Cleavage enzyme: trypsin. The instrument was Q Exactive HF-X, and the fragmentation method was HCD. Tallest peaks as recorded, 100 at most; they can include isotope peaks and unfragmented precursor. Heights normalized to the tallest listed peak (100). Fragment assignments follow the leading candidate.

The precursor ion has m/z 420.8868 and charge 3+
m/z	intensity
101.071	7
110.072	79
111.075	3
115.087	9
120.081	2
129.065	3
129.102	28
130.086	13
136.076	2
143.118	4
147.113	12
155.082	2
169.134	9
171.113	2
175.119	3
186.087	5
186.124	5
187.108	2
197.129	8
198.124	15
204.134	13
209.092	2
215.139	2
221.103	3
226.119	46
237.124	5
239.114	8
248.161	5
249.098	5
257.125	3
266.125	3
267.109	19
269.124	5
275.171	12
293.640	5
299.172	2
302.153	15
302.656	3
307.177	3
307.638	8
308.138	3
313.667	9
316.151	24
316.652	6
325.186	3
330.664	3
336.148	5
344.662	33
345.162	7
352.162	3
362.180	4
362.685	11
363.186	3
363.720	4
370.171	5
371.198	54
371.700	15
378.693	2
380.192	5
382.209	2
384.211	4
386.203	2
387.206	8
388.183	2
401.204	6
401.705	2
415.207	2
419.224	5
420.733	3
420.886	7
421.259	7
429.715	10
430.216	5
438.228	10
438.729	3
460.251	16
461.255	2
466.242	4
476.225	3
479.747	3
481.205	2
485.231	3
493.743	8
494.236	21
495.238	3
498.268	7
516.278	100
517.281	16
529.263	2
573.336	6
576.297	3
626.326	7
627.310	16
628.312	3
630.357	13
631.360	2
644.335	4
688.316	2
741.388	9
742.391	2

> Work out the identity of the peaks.
147.113 = y1; 204.134 = y2; 275.171 = y3; 460.251 = y5; 573.336 = y6; 630.357 = y7; 384.211 = y8²⁺; 267.109 = b2; 380.192 = b3; 494.236 = b4; 316.151 = b5²⁺; 688.316 = b6; 344.662 = b6²⁺; 401.204 = b7²⁺; 429.715 = b8²⁺; 493.743 = b9²⁺; 529.263 = b10²⁺; 129.102 = y1-H2O; 130.086 = y1-NH3; 186.124 = y2-H2O; 187.108 = y2-NH3; 386.203 = y4-NH3; 249.098 = b2-H2O; 362.180 = b3-H2O; 476.225 = b4-H2O; 307.638 = b5-NH3²⁺; 336.148 = b6-NH3²⁺; 485.231 = b9-NH3²⁺; 239.114 = a2; 466.242 = a4; 415.207 = precursor-NH3³⁺; 420.886 = precursor³⁺; 129.065 = internal-AG; 143.118 = internal-GI-CO; 171.113 = internal-GI; 186.087 = internal-GQ; 257.125 = internal-GQA; 299.172 = internal-IGQ; 101.071 = Imm-Q; 110.072 = Imm-H; 111.075 = Imm-H 13C; 308.138 = b5-NH3²⁺ 13C; 316.652 = b5²⁺ 13C; 345.162 = b6²⁺ 13C; 401.705 = b7²⁺ 13C; 430.216 = b8²⁺ 13C; 461.255 = y5 13C; 495.238 = b4 13C; 631.360 = y7 13C

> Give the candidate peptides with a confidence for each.
HEINHGIGQAGK
Confidence in the match: very strong, 99%
Could also be: nothing close

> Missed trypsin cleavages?
The peptide contains none.

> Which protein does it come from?
Suprabasin (SBSN, Q6UWP8), residues 99 to 110.